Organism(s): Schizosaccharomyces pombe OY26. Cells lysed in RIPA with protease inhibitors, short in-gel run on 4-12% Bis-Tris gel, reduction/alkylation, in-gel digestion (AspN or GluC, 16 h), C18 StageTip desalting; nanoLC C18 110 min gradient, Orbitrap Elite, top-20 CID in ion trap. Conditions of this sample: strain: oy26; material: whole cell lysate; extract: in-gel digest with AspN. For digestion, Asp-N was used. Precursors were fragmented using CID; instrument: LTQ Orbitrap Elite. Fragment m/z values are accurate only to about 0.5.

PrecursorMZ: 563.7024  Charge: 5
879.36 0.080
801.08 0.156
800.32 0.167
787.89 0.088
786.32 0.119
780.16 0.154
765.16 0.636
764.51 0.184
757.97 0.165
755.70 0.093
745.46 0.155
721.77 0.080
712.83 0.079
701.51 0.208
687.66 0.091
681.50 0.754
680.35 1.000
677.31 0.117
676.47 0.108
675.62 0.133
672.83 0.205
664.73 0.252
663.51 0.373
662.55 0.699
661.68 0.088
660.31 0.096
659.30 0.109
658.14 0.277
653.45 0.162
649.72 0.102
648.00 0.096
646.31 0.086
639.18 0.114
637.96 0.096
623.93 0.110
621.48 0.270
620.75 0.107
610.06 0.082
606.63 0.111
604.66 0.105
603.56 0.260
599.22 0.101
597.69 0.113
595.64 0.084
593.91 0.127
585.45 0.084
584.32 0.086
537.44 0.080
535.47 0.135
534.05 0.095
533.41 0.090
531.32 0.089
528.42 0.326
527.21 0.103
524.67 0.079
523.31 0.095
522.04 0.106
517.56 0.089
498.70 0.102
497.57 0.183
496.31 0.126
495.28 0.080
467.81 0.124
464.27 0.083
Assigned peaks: 677.31: y5; 764.51: y6; 745.46: y13++; 584.32: b6
Top hit: PAGTKEQ[Deamidated]IEC[Carbamidomethyl]PLKGVTLLNSPRYNK - weak, 55%; else PAGTKEQIEC[Carbamidomethyl]PLKGVTLLN[Deamidated]SPRYNK - very weak, 20%; else something unlisted - very weak, 25%
Measured neutral mass: 2813.476 Da